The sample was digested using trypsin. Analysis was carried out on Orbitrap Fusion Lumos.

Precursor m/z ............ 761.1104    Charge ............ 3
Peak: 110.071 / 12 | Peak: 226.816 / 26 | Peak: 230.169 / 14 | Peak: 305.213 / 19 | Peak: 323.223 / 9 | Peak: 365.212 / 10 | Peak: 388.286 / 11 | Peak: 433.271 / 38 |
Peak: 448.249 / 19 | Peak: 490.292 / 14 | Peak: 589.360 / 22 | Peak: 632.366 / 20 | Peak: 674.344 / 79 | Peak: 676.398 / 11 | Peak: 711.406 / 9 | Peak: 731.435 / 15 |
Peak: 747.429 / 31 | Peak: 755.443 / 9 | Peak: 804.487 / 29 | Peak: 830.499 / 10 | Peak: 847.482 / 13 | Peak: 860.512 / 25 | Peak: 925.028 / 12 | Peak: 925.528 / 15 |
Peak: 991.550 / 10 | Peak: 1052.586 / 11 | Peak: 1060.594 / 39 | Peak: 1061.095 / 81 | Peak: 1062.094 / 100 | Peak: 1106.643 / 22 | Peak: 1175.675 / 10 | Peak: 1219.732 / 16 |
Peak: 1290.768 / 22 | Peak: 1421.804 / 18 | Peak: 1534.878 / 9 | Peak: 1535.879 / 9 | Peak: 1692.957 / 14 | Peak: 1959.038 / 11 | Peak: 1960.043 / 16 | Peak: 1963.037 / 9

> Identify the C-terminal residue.
Arginine [R].

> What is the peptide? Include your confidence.
(tmtpro)-QGVSALMALK(tmtpro)PETATR [0.99]

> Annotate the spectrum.
intact tag = 305.213 | b1 = 433.271 | y4 = 448.249 | b2 = 490.292 | b3 = 589.360 | y6 = 674.344 | b4 = 676.398 | y10^2 = 711.406 | b5 = 747.429 | b10^2 = 804.487 | b6 = 860.512 | y15^2 = 925.028 | y15^2 M+1 = 925.528 | b7 = 991.550 | y7 = 1106.643 | b9 = 1175.675 | y8 = 1219.732 | y9 = 1290.768 | y10 = 1421.804 | y11 = 1534.878 | y11 M+1 = 1535.879 | y13 = 1692.957